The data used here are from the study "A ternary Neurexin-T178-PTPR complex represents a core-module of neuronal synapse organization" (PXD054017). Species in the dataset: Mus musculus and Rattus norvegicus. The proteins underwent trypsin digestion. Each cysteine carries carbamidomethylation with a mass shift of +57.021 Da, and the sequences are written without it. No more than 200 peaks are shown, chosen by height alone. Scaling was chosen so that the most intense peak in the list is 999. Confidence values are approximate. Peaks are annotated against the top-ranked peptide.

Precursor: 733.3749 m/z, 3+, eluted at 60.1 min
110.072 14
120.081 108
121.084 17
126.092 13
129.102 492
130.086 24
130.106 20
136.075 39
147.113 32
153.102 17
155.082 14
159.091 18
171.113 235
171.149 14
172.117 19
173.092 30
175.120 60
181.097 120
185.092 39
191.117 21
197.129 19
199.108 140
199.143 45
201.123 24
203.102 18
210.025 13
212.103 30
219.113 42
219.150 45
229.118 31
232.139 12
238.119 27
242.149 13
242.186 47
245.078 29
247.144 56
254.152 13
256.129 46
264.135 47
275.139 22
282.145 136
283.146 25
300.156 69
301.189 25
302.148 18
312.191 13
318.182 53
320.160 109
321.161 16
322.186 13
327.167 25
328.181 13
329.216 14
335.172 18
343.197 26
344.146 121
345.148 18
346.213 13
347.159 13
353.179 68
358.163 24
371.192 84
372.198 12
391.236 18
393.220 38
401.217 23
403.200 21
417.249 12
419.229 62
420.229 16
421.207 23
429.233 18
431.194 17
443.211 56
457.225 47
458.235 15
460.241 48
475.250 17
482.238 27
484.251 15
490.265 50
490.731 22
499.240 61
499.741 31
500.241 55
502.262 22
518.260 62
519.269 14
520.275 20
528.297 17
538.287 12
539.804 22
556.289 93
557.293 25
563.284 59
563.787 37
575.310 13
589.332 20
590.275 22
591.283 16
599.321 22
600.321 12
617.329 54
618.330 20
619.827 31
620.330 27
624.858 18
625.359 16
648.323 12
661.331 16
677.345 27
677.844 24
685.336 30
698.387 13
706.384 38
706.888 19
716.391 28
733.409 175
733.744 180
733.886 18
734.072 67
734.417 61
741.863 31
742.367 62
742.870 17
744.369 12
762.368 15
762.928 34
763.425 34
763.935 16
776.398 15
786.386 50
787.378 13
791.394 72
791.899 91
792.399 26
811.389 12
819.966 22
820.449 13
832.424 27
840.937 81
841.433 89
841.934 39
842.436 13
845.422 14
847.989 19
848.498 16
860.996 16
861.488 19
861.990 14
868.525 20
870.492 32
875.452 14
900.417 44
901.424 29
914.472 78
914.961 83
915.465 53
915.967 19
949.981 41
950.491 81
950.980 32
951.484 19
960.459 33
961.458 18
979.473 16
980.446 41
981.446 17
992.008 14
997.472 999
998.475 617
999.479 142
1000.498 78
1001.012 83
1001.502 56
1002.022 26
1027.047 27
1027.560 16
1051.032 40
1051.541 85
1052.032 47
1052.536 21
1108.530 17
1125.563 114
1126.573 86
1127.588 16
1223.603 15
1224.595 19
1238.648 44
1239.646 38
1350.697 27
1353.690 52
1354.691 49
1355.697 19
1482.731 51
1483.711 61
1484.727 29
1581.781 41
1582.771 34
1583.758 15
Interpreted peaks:
- 120.081: imm. F
- 121.084: imm. F iso1
- 136.075: imm. Y
- 155.082: TA-H2O internal
- 171.113: a(2)
- 171.149: VV-CO internal
- 172.117: a(2) iso1
- 173.092: TA internal
- 175.120: y(1)
- 181.097: b(2)-H2O
- 185.092: TT-H2O internal
- 191.117: AF-CO internal
- 199.108: b(2)
- 199.143: VV internal
- 201.123: VE-CO internal
- 203.102: TT internal
- 212.103: PN internal
- 219.113: AF internal
- 219.150: FV-CO internal
- 229.118: VE internal
- 242.186: LK internal
- 245.078: ED internal
- 247.144: FV internal
- 282.145: b(3)-H2O
- 283.146: b(3)-H2O iso1
- 300.156: b(3)
- 302.148: TAF-H2O internal
- 318.182: AFV internal
- 320.160: TAF internal
- 321.161: TAF internal iso1
- 322.186: y(2)
- 343.197: a(4)
- 344.146: VED internal
- 345.148: VED internal iso1
- 346.213: FVV internal
- 353.179: b(4)-H2O
- 358.163: EDL internal
- 371.192: b(4)
- 372.198: b(4) iso1
- 393.220: y(3)
- 417.249: AFVV internal
- 419.229: TAFV internal
- 420.229: TAFV internal iso1
- 421.207: TTAF internal
- 443.211: VVED internal
- 457.225: VEDL internal
- 490.265: a(5)
- 490.731: y(8)-NH3^2
- 499.240: y(8)^2
- 499.741: y(8)^2 iso1
- 518.260: b(5)
- 556.289: y(4)
- 557.293: y(4) iso1
- 563.284: y(9)^2
- 563.787: y(9)^2 iso1
- 589.332: a(6)
- 599.321: b(6)-H2O
- 600.321: b(6)-H2O iso1
- 617.329: b(6)
- 618.330: b(6) iso1
- 619.827: y(10)^2
- 620.330: y(10)^2 iso1
- 677.345: y(11)^2
- 677.844: y(11)^2 iso1
- 685.336: y(5)
- 698.387: b(7)-H2O
- 716.391: b(7)
- 741.863: y(12)^2
- 786.386: y(6)
- 791.394: y(13)^2
- 791.899: y(13)^2 iso1
- 792.399: y(13)^2 iso2
- 832.424: y(14)-NH3^2
- 840.937: y(14)^2
- 841.433: y(14)^2 iso1
- 841.934: y(14)^2 iso2
- 842.436: y(14)^2 iso3
- 845.422: b(8)
- 900.417: y(7)
- 901.424: y(7) iso1
- 914.472: y(15)^2
- 949.981: y(16)^2
- 950.491: y(16)^2 iso1
- 960.459: b(9)
- 961.458: b(9) iso1
- 979.473: y(8)-H2O
- 980.446: y(8)-NH3
- 981.446: y(8)-NH3 iso1
- 992.008: y(17)-NH3^2
- 997.472: y(8)
- 998.475: y(8) iso1
- 999.479: y(8) iso2
- 1000.498: y(17)^2
- 1051.032: y(18)^2
- 1051.541: y(18)^2 iso1
- 1108.530: y(9)-NH3
- 1125.563: y(9)
- 1126.573: y(9) iso1
- 1238.648: y(10)
- 1239.646: y(10) iso1
- 1353.690: y(11)
- 1354.691: y(11) iso1
- 1355.697: y(11) iso2
- 1482.731: y(12)
- 1581.781: y(13)
- 1582.771: y(13) iso1
Sequence: PTTAFVVEDLKPNTEYAFR (confidence 99%)
Formula: C101H152N24O31
Calculated monoisotopic mass: 2197.1055 Da
Intensity explained: 68%
Bond coverage: 18 of 18
Precursor neutral mass: 2197.103 Da